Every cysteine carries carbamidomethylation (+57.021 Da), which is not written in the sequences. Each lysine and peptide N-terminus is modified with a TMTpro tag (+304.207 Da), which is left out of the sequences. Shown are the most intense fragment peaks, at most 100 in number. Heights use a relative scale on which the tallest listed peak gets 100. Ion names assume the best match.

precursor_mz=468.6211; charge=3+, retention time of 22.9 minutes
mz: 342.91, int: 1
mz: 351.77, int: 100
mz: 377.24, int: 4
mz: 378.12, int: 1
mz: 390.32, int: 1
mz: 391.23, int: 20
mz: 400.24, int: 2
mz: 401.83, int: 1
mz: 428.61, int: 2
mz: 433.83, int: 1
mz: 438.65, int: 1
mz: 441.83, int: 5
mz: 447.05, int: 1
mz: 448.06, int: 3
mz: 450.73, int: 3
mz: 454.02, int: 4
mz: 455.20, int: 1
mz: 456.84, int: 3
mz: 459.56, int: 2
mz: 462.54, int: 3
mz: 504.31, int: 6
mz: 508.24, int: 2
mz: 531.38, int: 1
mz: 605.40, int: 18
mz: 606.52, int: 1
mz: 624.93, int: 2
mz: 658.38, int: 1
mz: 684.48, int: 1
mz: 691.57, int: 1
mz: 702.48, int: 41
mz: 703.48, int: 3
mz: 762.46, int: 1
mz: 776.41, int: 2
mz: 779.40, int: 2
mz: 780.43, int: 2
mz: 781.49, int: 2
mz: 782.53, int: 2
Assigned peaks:
| m/z | ion |
|---|---|
| 605.40 | y3 +PGK |
| 702.48 | y4 +P |
| 450.73 | y6^2 +PT |
| 504.31 | b3 +GAA |
| 441.83 | y6-18^2 |
| 391.23 | b6-18^2 |
| 351.77 | y4^2 or b5^2 |
| 606.52 | y3 isotope |
| 703.48 | y4 isotope |
Best match: GAAPTPPGK
Estimated confidence: 98%
Calculated mass: 1402.8429 Da | Explained intensity: 79% | Protein: Treacle protein (TCOF1, Q13428) | Protein's organism: Homo sapiens | Precursor neutral mass: 1402.841 Da | Stretches of unproven order: G1-A3, P4-T5, P7-K9

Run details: Sample source (organism): Homo sapiens. Proteome integral solubility alteration (PISA) thermal stability assays were used to find proteins whose thermostability changes with calcium, across human cell lysate, yeast lysate and mouse mitochondria. In these runs, HEK293T lysates treated with EGTA, calcium, magnesium or calcium plus magnesium were heated over a 42-62 °C gradient, and the soluble fractions were TMTpro-multiplexed and fractionated. Experimental condition: strain: HEK293T; material: cell lysate, soluble fraction after heating; treatment: thermal gradient 42-62 °C (PISA); fraction: 3. The proteins were cleaved with trypsin. For these measurements the instrument was Orbitrap Eclipse and fragmentation was done by CID. Expect fragment mass errors of up to 0.5 m/z.